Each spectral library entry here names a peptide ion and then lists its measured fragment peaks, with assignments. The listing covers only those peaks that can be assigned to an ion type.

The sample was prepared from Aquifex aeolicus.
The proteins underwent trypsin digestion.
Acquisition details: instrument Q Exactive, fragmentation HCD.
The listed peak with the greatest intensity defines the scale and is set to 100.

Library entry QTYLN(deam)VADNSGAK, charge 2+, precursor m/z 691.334
381.187 -> I=19 = y8(2+)
476.245 -> I=20 = y5
662.312 -> I=38 = y7
682.332 -> I=46 = precursor-H2O(2+)
761.378 -> I=18 = y8
876.406 -> I=100 = y9
971.488 -> I=26 = y10-H2O
989.492 -> I=19 = y10
1152.551 -> I=21 = y11
P(correct): 99%